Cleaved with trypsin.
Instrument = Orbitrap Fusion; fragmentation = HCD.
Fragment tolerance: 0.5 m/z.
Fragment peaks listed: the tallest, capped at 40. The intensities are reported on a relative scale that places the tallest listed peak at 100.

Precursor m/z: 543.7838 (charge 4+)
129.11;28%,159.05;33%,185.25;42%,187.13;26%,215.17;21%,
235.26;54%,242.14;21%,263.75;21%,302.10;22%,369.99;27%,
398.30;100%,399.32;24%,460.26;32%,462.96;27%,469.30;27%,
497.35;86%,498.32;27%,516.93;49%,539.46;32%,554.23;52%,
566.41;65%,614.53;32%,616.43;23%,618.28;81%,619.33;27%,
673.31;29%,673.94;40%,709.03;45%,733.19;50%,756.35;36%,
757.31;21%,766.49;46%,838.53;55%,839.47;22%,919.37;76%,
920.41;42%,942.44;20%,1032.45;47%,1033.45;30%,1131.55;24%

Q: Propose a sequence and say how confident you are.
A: GRIAVGSDADVVIWDPDKMK
Confidence: 0.99

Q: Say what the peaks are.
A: y1-H2O+ at 129.11 | immonium W at 159.05 | b4+ at 398.30 | b4+ iso1 at 399.32 | y7++ at 460.26 | b10-H2O++ at 462.96 | a5+ at 469.30 | b5+ at 497.35 | b5+ iso1 at 498.32 | y8++ at 516.93 | parent-H2O++++ at 539.46 | b6+ at 554.23 | y9++ at 566.41 | y5+ at 618.28 | y5+ iso1 at 619.33 | y11++ at 673.31 | y12++ at 709.03 | y6+ at 733.19 | b8+ at 756.35 | b8+ iso1 at 757.31 | y13++ at 766.49 | y15++ at 838.53 | y7+ at 919.37 | y7+ iso1 at 920.41 | b10+ at 942.44 | y8+ at 1032.45 | y8+ iso1 at 1033.45 | y9+ at 1131.55

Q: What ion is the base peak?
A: m/z 398.30 is assigned as b4+, that is, the first 4 residues (GRIA), charge 1+.

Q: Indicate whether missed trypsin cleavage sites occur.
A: Yes, 2; the enzyme did not cut after R2 and K18.

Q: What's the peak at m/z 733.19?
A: It is y6+ at m/z 733.19: the last 6 residues (DPDKMK), charge 1+.